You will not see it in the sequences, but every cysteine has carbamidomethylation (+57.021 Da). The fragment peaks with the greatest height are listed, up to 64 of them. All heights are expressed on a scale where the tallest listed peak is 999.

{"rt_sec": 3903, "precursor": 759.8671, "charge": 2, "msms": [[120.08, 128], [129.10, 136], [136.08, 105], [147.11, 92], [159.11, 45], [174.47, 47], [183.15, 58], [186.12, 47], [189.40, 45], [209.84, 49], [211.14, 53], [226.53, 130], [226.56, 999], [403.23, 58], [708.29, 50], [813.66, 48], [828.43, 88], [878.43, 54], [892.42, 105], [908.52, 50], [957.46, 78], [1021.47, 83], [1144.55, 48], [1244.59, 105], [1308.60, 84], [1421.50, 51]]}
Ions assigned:
| m/z | ion |
|---|---|
| 183.15 | a2 |
| 211.14 | b2 |
| 708.29 | y5 |
| 828.43 | y7-CH4SO |
| 892.42 | y7 |
| 957.46 | y8-CH4SO |
| 1021.47 | y8 |
| 1244.59 | y10-CH4SO |
| 1308.60 | y10 |
Peptide: LPTWEALEEQM[Oxidation]R
Confidence in the match: 90%
Elemental formula: C66H103N17O22S; Calculated monoisotopic mass: 1517.7184 Da; Precursor error: +0.8 ppm; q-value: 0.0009

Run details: Sample species: Fomitopsis pinicola. The digesting enzyme was trypsin. The data come from Orbitrap Exploris 480.